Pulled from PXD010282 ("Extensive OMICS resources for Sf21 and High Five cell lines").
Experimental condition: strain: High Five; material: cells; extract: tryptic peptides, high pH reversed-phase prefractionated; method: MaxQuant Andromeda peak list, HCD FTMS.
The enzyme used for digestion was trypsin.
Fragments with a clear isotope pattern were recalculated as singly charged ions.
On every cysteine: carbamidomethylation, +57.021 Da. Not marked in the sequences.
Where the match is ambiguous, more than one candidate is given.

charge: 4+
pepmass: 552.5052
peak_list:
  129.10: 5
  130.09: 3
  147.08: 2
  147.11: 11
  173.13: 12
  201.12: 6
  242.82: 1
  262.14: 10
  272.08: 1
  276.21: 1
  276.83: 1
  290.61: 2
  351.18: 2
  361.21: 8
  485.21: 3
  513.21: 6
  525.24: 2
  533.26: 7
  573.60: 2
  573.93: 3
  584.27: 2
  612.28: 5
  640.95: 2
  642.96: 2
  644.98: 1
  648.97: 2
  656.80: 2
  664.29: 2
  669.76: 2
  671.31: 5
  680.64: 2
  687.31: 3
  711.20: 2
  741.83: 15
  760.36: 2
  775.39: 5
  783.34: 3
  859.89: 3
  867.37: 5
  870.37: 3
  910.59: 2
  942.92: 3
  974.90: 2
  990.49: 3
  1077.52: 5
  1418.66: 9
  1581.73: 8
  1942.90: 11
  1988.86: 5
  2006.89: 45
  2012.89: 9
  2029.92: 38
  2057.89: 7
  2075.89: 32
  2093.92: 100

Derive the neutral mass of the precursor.
The value is 2205.992 Da, the product of (m/z − 1.00728) and 4.

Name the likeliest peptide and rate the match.
ISSSNHVGNSM[Oxidation]SSQNKGDVDK
Confidence: high, 99%

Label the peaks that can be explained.
y1-18	129.10
y1-17	130.09
y1	147.11
a2	173.13
b2	201.12
y2	262.14
y3	361.21
y5	533.26
y16(3+)	573.60
y16(3+) 13C	573.93
y14(2+)	741.83
y7	775.39
y16(2+)	859.89
y9	990.49
y10	1077.52
y14-64	1418.66
y15	1581.73
y19-64	1942.90
y19-18	1988.86
y19	2006.89
y20-64	2029.92
y20-18	2075.89
y20	2093.92

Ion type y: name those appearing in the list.
y1, y2, y3, y5, y7, y9, y10, y14, y15, y16, y19 and y20.